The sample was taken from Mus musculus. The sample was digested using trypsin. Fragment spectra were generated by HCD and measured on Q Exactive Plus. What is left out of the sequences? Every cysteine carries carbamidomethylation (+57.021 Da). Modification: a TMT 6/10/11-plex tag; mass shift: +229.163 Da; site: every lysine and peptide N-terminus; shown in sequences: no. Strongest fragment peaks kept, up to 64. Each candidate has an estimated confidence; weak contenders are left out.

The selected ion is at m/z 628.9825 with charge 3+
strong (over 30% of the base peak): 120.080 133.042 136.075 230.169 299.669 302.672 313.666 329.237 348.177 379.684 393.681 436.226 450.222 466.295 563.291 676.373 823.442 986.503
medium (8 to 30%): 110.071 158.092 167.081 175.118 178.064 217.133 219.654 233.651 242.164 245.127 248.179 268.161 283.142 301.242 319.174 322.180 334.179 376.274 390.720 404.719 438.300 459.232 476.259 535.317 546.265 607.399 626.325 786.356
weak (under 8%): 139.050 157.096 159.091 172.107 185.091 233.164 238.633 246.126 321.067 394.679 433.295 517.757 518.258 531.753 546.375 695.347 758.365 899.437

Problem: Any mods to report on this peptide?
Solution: None to report.

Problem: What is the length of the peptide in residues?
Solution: Peptide length = 13 residues.

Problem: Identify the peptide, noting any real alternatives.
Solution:
1. VHCCLYFISPFGR, 0.99

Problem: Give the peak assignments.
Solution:
m/z 175.12: y1 +R
m/z 476.26: y4 +PFG
m/z 238.63: y4^2
m/z 563.29: y5 +S
m/z 676.37: y6 +I
m/z 823.44: y7 +F
m/z 986.50: y8 +Y
m/z 329.24: b1 +V
m/z 466.30: b2 +H
m/z 233.65: b2^2
m/z 626.33: b3 +C
m/z 313.67: b3^2
m/z 786.36: b4 +C
m/z 393.68: b4^2
m/z 899.44: b5 +L
m/z 450.22: b5^2
m/z 531.75: b6^2 +Y
m/z 158.09: y1-NH3
m/z 459.23: y4-NH3
m/z 546.27: y5-NH3
m/z 301.24: a1
m/z 438.30: a2
m/z 758.37: a4
m/z 157.10: SP-CO internal
m/z 167.08: SP-H2O internal
m/z 185.09: SP internal
m/z 217.13: PF-CO internal
m/z 245.13: PF internal
m/z 321.07: CC internal
m/z 110.07: imm. H
m/z 120.08: imm. F
m/z 133.04: imm. C(cam)
m/z 136.08: imm. Y
m/z 230.17: tag ion

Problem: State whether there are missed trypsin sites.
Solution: None were missed.